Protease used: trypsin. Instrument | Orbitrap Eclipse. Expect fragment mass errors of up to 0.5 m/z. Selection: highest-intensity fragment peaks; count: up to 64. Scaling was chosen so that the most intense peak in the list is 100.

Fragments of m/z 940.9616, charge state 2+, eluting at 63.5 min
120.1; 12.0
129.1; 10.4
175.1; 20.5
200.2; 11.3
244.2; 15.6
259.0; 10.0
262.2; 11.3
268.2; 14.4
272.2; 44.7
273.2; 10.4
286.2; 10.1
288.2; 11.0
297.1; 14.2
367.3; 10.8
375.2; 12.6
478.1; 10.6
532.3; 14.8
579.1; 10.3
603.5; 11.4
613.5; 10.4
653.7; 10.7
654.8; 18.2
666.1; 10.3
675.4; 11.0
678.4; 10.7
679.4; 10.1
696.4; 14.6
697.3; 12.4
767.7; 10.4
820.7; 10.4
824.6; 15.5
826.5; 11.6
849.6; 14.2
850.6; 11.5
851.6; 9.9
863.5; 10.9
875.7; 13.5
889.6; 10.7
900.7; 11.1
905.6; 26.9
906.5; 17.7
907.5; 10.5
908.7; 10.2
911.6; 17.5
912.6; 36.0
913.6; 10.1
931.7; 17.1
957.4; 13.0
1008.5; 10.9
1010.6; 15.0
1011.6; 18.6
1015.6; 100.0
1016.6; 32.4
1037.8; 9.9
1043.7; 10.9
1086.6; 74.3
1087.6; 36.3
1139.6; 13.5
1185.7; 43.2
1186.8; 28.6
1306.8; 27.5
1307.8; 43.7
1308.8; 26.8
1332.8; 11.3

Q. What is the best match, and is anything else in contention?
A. AFSENFVAPENTTLQGR
Confidence in the match: secure
Also possible: none

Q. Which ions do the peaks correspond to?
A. 1015.6 [y9]; 1086.6 [y10]; 1307.8 [b12]; 1185.7 [y11]; 1087.6 [y10 isotope]; 1016.6 [y9 isotope]; 1186.8 [y11 isotope]; 905.6 [y16^2+]; 1308.8 [b12 isotope]; 175.1 [y1]; 532.3 [b5-NH3]; 696.4 [b6]; 120.1 [imm(F)]; 1332.8 [y12]; 288.2 [b3-H2O]; 675.4 [y6]; 678.4 [b6-H2O]

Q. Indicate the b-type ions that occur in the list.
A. b6 and b12.